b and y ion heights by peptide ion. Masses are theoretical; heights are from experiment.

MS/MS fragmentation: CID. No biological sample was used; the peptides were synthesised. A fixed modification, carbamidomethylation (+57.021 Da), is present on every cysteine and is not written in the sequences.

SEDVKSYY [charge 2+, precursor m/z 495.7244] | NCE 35
m/z 182.081 relInt 200 annotation y1
m/z 217.082 relInt 360 annotation b2
m/z 332.109 relInt 130 annotation b3
m/z 345.145 relInt 30 annotation y2
m/z 405.187 relInt 30 annotation b7^2
m/z 431.177 relInt 120 annotation b4
m/z 432.177 relInt 40 annotation y3
m/z 452.208 relInt 10 annotation y7^2
m/z 559.272 relInt 20 annotation b5
m/z 560.271 relInt 210 annotation y4
m/z 646.304 relInt 20 annotation b6
m/z 659.340 relInt 140 annotation y5
m/z 774.367 relInt 1000 annotation y6
m/z 809.368 relInt 380 annotation b7

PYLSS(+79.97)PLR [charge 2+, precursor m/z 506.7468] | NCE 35
m/z 175.119 relInt 70 annotation y1
m/z 261.123 relInt 320 annotation b2
m/z 288.203 relInt 30 annotation y2
m/z 374.207 relInt 190 annotation b3
m/z 376.689 relInt 40 annotation y6^2
m/z 385.256 relInt 100 annotation y3
m/z 458.220 relInt 1000 annotation y7^2
m/z 461.239 relInt 50 annotation b4
m/z 552.254 relInt 20 annotation y4
m/z 628.238 relInt 30 annotation b5
m/z 639.286 relInt 120 annotation y5
m/z 725.291 relInt 10 annotation b6
m/z 752.370 relInt 110 annotation y6
m/z 838.375 relInt 10 annotation b7
m/z 915.434 relInt 40 annotation y7

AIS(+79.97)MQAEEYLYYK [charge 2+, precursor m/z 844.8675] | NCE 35
m/z 310.176 relInt 310 annotation y2
m/z 352.127 relInt 90 annotation b3
m/z 473.239 relInt 700 annotation y3
m/z 483.167 relInt 20 annotation b4
m/z 504.240 relInt 40 annotation y7^2
m/z 539.758 relInt 20 annotation y8^2
m/z 586.324 relInt 430 annotation y4
m/z 603.787 relInt 40 annotation y9^2
m/z 611.226 relInt 250 annotation b5
m/z 669.308 relInt 30 annotation y10^2
m/z 682.263 relInt 170 annotation b6
m/z 749.387 relInt 560 annotation y5
m/z 752.807 relInt 200 annotation y11^2
m/z 809.349 relInt 200 annotation y12^2
m/z 811.306 relInt 290 annotation b7
m/z 878.429 relInt 500 annotation y6
m/z 940.348 relInt 100 annotation b8
m/z 1007.472 relInt 540 annotation y7
m/z 1078.509 relInt 1000 annotation y8
m/z 1103.411 relInt 50 annotation b9
m/z 1206.568 relInt 590 annotation y9
m/z 1216.496 relInt 150 annotation b10
m/z 1337.608 relInt 120 annotation y10
m/z 1379.559 relInt 130 annotation b11
m/z 1504.607 relInt 190 annotation y11
m/z 1542.622 relInt 30 annotation b12

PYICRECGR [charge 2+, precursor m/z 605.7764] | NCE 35
m/z 175.119 relInt 70 annotation y1
m/z 232.140 relInt 100 annotation y2
m/z 261.123 relInt 660 annotation b2
m/z 345.673 relInt 20 annotation b5^2
m/z 374.207 relInt 200 annotation b3
m/z 392.171 relInt 1000 annotation y3
m/z 410.195 relInt 70 annotation b6^2
m/z 419.176 relInt 100 annotation y6^2
m/z 475.718 relInt 160 annotation y7^2
m/z 518.721 relInt 60 annotation b8^2
m/z 521.214 relInt 350 annotation y4
m/z 534.238 relInt 100 annotation b4
m/z 557.250 relInt 280 annotation y8^2
m/z 677.315 relInt 70 annotation y5
m/z 690.339 relInt 220 annotation b5
m/z 819.382 relInt 770 annotation b6
m/z 837.345 relInt 60 annotation y6
m/z 950.430 relInt 70 annotation y7
m/z 979.412 relInt 40 annotation b7
m/z 1036.434 relInt 250 annotation b8